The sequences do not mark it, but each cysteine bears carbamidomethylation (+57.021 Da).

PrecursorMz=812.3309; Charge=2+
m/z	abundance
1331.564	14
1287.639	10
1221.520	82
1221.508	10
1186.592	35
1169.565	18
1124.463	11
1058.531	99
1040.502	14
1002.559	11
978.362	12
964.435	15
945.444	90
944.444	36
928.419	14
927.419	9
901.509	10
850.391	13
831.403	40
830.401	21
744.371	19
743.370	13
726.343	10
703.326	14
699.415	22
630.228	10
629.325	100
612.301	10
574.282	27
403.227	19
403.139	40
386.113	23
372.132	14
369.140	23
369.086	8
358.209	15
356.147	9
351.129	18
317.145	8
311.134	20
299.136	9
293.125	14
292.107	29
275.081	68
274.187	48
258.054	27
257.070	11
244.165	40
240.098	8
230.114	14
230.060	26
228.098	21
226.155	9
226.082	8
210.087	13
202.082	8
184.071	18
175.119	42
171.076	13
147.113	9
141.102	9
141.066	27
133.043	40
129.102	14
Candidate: CNQPCNFESENPK
How sure: 99%
Chemical formula: C65H98N20O25S2
Calculated mass: 1622.6453 Da
Matched intensity: 32%
Backbone bonds with an ion: 10 of 12
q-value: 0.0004
Organism: Spodoptera frugiperda
Measured neutral mass: 1622.647 Da
Assigned peaks:
- 129.102: y1-H2O
- 133.043: a1
- 147.113: y1
- 226.155: y2-H2O
- 244.165: y2
- 257.070: b2-H2O
- 258.054: b2-NH3
- 275.081: b2
- 358.209: y3
- 372.132: internal PCN
- 386.113: b3-NH3
- 403.139: b3
- 574.282: y5
- 703.326: y6
- 850.391: y7
- 964.435: y8
- 1124.463: y9
- 1221.520: y10
- 1331.564: y11-H2O

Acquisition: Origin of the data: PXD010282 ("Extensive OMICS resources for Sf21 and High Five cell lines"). Species listed for the study: Spodoptera frugiperda and Trichoplusia ni. Proteins were subjected to digestion with trypsin. These are deconvoluted peaks, so an ion of higher charge, the precursor included, can appear at its 1+ m/z.